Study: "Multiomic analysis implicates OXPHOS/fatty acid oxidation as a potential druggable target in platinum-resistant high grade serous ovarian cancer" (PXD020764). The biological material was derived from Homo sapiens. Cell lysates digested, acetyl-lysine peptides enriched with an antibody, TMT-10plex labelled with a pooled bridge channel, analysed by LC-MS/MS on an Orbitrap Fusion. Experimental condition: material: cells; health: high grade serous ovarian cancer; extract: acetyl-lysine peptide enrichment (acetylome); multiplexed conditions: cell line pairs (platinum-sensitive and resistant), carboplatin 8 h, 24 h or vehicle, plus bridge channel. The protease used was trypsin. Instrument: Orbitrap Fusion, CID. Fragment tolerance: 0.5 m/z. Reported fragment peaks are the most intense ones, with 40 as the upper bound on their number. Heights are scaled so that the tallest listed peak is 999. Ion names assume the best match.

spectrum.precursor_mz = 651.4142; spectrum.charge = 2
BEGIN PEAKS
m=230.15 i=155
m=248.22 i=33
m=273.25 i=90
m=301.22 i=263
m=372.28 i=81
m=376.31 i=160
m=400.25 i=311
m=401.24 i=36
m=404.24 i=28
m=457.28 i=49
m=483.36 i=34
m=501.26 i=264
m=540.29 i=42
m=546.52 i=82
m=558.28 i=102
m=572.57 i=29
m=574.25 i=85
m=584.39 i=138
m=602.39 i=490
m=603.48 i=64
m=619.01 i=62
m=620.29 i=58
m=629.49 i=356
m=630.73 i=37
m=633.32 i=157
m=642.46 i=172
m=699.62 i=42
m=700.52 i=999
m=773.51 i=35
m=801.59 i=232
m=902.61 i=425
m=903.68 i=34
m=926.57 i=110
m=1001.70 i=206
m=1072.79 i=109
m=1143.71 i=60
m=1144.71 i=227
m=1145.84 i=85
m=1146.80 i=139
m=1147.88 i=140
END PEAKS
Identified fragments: y1 +K[+229.1629] = 376.31 | y2 +K[+42.0106] = 546.52 | y3 +G = 603.48 | y4 +P = 700.52 | y5 +T = 801.59 | y6 +T = 902.61 | y7 +V = 1001.70 | b1 +[+229.1629]-A = 301.22 | b2 +V = 400.25 | b3 +T = 501.26 | b4 +T = 602.39 | b5 +P = 699.62 | b7 +GK[+42.0106] = 926.57 | b3-H2O = 483.36 | b4-H2O = 584.39 | a1 = 273.25 | a2 = 372.28 | precursor-H2O 2+ = 642.46 | y6 isotope = 903.68
Suggested sequence: [+229.1629]-AVTTPGK[+42.0106]K[+229.1629]
Confidence: 0.99
Mods: a TMT 6/10/11-plex tag on the N-terminus, acetylation on K7 and a TMT 6/10/11-plex tag on K8 | Chemical formula: C53[13C]8H106N12[15N]2O16 | Theoretical neutral mass: 1300.8120 Da | Precursor error: +1.4 ppm | Explained intensity: 67% | Bond coverage: 7 of 7 | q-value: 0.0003 | Neutral mass: 1300.814 Da